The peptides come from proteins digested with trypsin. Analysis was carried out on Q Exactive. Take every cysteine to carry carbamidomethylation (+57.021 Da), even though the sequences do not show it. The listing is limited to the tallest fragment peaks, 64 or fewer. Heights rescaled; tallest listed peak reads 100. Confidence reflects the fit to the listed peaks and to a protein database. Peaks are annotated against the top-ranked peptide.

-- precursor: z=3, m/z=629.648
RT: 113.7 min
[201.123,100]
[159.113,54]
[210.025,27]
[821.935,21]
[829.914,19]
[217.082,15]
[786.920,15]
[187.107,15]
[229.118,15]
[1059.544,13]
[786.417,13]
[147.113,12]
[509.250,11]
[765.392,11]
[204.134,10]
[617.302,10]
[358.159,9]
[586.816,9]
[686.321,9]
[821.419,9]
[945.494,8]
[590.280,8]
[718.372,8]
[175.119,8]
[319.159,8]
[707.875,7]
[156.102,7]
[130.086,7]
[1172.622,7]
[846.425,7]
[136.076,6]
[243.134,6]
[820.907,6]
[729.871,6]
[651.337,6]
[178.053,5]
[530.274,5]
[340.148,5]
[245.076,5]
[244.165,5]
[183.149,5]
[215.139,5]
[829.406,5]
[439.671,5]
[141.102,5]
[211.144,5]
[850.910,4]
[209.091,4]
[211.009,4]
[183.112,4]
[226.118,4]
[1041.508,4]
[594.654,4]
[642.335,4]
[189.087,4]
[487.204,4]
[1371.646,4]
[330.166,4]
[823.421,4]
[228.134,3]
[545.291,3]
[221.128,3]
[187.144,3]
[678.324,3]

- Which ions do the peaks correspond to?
  130.086 (y1-NH3), 147.113 (y1), 201.123 (a2), 215.139 (IE-CO internal), 217.082 (ED-CO internal), 228.134 (LN internal), 229.118 (b2), 243.134 (IE internal), 245.076 (ED internal), 330.166 (a3), 340.148 (b3-H2O), 358.159 (b3), 487.204 (EDLE internal), 530.274 (y9++), 586.816 (y10++), 590.280 (y5), 642.335 (y11-H2O++), 651.337 (y11++), 707.875 (y12++), 718.372 (y6), 765.392 (y13++), 820.907 (y14-H2O++), 829.406 (y7-NH3), 829.914 (y14++), 846.425 (y7), 945.494 (y8), 1041.508 (b9), 1059.544 (y9), 1172.622 (y10)

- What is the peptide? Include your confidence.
  1) DIEDLELNVQKAEQDK (99%)

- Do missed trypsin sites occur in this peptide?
  1, C-terminal to K11.